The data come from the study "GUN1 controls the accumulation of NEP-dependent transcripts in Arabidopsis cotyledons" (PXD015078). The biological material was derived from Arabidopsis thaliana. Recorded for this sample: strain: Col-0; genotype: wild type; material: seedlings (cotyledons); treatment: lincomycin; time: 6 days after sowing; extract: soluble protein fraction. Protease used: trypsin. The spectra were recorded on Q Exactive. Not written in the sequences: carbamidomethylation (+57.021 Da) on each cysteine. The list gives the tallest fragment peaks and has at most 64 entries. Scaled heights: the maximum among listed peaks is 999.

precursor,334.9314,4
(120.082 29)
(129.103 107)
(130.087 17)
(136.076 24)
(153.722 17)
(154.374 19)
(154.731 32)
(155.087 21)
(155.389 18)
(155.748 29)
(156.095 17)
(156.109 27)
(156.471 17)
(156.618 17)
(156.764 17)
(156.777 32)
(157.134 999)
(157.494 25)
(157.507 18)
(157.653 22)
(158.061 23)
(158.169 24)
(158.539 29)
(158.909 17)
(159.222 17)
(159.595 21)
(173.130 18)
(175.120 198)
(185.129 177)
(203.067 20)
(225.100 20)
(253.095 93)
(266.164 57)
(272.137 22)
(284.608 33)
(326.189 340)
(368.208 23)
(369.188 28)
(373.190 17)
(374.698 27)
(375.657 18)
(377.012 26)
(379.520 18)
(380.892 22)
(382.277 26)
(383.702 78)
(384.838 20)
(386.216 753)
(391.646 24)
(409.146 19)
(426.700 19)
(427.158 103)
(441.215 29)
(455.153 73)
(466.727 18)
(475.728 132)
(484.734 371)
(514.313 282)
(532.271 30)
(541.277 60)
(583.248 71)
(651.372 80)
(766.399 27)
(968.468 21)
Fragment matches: 175.120 y1 +R, 386.216 y3 +PN, 514.313 y4 +K, 651.372 y5 +H, 326.189 y5^2, 766.399 y6 +D, 383.702 y6^2, 441.215 y7^2 +D, 968.468 y8 +S, 484.734 y8^2, 541.277 y9^2 +L, 185.129 b2 +AI, 272.137 y2-NH3, 368.208 y3-H2O, 369.188 y3-NH3, 374.698 y6-H2O^2, 475.728 y8-H2O^2, 532.271 y9-H2O^2, 157.134 a2, 203.067 int. SD, 225.100 int. DH-CO, 253.095 int. DH, 266.164 int. HK, 455.153 int. SDDH
Likeliest peptide: AIALSDDHKPNR, 0.99
Modified residues: none; Calculated mass: 1335.6895 Da; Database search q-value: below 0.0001; Order not fixed by the main ion series: A1-I2, P10-N11